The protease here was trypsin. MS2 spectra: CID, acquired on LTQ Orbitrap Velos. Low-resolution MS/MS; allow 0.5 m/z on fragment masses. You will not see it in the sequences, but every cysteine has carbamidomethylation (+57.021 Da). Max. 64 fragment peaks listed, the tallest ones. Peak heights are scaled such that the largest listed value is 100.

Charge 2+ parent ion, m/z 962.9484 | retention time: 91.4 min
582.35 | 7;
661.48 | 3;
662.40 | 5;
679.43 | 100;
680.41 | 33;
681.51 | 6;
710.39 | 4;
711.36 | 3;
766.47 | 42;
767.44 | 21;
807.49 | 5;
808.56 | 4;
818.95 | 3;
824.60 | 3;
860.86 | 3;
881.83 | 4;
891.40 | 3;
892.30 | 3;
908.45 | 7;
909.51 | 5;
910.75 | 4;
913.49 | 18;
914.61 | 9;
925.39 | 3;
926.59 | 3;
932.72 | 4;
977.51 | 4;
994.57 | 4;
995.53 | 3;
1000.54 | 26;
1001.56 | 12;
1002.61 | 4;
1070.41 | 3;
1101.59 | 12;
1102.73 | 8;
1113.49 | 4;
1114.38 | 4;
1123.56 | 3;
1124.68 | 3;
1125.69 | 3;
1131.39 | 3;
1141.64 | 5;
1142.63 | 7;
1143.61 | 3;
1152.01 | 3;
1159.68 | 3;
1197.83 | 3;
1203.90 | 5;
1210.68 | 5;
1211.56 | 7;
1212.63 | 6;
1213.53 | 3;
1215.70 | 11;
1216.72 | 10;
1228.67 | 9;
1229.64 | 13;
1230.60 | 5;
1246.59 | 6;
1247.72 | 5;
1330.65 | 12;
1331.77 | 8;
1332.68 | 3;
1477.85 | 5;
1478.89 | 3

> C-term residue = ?
Arginine, R.

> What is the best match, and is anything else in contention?
IGYNFDNTSFSPPFYR
Match confidence: high, 99%

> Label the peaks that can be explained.
582.35 (y4), 679.43 (y5), 766.47 (y6), 913.49 (y7), 1000.54 (y8), 1101.59 (y9), 1215.70 (y10), 1330.65 (y11), 1477.85 (y12), 710.39 (b6), 925.39 (b8), 1159.68 (b10), 1246.59 (b11), 661.48 (y5-H2O), 662.40 (y5-NH3), 807.49 (b7-NH3), 908.45 (b8-NH3), 994.57 (b9-H2O), 1228.67 (b11-H2O), 1229.64 (b11-NH3), 680.41 (y5 13C), 767.44 (y6 13C), 808.56 (b7-NH3 13C), 909.51 (b8-NH3 13C), 914.61 (y7 13C), 1001.56 (y8 13C), 1102.73 (y9 13C), 1216.72 (y10 13C), 1230.60 (b11-NH3 13C), 1247.72 (b11 13C), 1331.77 (y11 13C), 1478.89 (y12 13C)

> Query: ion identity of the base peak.
The peak at m/z 679.43 is the ion y5, which here means the last 5 residues (PPFYR), charge 1+.